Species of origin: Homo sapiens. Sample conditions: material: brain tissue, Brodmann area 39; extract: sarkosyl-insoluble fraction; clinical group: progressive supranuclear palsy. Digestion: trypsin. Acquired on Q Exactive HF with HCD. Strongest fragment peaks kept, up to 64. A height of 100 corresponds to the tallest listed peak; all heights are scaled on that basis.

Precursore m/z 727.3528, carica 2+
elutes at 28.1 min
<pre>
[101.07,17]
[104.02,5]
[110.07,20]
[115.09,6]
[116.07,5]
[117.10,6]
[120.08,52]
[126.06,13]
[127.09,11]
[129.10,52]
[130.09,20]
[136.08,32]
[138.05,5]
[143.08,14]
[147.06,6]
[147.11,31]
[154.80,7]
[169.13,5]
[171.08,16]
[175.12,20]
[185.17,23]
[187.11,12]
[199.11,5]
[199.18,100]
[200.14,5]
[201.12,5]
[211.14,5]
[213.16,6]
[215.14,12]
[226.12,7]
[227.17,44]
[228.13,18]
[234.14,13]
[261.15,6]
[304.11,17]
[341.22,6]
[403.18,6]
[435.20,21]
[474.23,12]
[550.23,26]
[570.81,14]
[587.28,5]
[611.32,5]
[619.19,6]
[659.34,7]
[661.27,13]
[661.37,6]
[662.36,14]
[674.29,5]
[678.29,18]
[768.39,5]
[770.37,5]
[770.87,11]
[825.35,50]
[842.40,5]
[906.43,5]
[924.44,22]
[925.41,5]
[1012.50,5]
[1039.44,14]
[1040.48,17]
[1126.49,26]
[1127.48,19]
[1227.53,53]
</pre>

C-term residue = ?
Lysine (K).

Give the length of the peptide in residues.
The peptide is 12 residues long.

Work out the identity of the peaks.
101.07: imm. Q; 120.08: imm. F; 129.10: y1-H2O; 130.09: y1-NH3; 147.11: y1; 199.18: a2; 215.14: internal LT; 227.17: b2; 261.15: y2; 304.11: internal TSD; 403.18: internal TSDV; 435.20: y3; 661.27: y5-NH3; 678.29: y5; 825.35: y6; 1039.44: y8; 1126.49: y9; 1227.53: y10

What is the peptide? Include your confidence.
ILTSDVFQDC(pam)NK (0.99)

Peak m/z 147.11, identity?
What appears at m/z 147.11 is y1, namely the last residue (K), charge 1+.

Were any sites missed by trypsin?
Missed sites: 0.

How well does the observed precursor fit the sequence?
Referenced to the computed m/z of 727.3532, the error is -0.6 ppm.

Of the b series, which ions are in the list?
b2.